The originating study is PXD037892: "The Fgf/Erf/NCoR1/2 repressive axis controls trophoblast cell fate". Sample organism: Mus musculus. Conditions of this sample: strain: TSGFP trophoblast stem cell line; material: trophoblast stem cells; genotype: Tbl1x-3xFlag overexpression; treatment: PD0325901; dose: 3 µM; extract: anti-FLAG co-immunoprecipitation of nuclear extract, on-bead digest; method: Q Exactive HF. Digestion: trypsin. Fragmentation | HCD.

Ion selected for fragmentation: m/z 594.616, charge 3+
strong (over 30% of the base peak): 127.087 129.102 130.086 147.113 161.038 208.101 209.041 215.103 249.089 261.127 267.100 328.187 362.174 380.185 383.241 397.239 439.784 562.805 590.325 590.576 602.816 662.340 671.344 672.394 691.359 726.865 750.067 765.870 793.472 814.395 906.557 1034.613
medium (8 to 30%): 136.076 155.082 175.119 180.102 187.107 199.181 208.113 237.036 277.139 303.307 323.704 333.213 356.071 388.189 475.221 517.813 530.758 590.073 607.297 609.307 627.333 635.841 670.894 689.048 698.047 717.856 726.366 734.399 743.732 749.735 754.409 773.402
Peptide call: SC(mmts)FQQNNNKPEISVK, probability 90%
Elemental formula: C74H120N22O25S2
Monoisotopic mass: 1780.8236 Da
Bond coverage: 5 of 14
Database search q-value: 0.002
Precursor neutral mass: 1780.826 Da
Fragment ions: 147.113 -> y1 | 333.213 -> y3 | 672.394 -> y6 | 635.841 -> y11^2+ | 773.402 -> y13^2+ | 237.036 -> b2 | 129.102 -> y1-18 | 130.086 -> y1-17 | 328.187 -> y6-17^2+ | 562.805 -> y10-18^2+ | 627.333 -> y11-17^2+ | 691.359 -> y12-17^2+ | 209.041 -> a2